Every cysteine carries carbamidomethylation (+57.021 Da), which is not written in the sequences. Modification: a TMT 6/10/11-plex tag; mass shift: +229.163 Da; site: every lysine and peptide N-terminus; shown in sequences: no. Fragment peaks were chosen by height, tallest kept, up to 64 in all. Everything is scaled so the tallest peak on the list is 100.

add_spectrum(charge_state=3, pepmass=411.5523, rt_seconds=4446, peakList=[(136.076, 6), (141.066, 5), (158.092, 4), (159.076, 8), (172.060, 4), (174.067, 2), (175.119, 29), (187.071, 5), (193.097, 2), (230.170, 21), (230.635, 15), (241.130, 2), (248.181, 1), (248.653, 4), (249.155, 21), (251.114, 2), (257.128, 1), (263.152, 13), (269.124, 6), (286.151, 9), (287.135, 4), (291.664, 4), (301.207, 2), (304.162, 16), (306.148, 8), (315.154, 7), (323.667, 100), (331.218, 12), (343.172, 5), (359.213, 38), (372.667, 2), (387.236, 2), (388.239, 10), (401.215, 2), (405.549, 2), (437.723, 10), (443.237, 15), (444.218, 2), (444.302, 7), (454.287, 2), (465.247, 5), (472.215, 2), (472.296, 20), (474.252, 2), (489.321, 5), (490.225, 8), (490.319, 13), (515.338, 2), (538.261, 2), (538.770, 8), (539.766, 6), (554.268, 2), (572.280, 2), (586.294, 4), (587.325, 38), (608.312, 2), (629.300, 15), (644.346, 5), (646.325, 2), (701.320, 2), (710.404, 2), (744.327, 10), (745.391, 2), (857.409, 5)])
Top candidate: ELDGERER
Conf.: 99%
Alternative assignments: none found
Molecular formula: C47[13C]4H86N15[15N]O19
Calculated mass: 1231.6360 Da
Explained intensity: 72%
Bonds covered: 7 of 7
From protein: Tropomyosin alpha-4 chain (TPM4, P67936)
Taxon: Homo sapiens
What each peak is:
m/z 158.092: y1-NH3
m/z 159.076: int(GE-CO)
m/z 175.119: y1
m/z 187.071: int(GE)
m/z 230.170: cleaved tag
m/z 230.635: y3++
m/z 286.151: y2-H2O
m/z 287.135: y2-NH3
m/z 304.162: y2
m/z 315.154: y5-NH3++
m/z 323.667: y5++
m/z 331.218: a1
m/z 343.172: int(GER)
m/z 359.213: b1
m/z 372.667: y6-NH3++
m/z 405.549: precursor-H2O+++
m/z 437.723: y7++
m/z 443.237: y3-NH3
m/z 444.302: a2
m/z 454.287: b2-H2O
m/z 465.247: b6++
m/z 472.215: int(GERE)
m/z 472.296: b2
m/z 572.280: y4-NH3
m/z 587.325: b3
m/z 629.300: y5-NH3
m/z 644.346: b4
m/z 646.325: y5
m/z 744.327: y6-NH3
m/z 857.409: y7-NH3

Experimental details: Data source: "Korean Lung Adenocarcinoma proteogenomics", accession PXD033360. The sample material stems from Homo sapiens. Conditions of this sample: material: lung tissue; clinical group: never-smoker lung adenocarcinoma without EGFR or ALK alteration; extract: tryptic peptides, high-pH reversed-phase fraction, global proteome; fraction: 22. The protease used was trypsin. Acquisition: HCD on Q Exactive.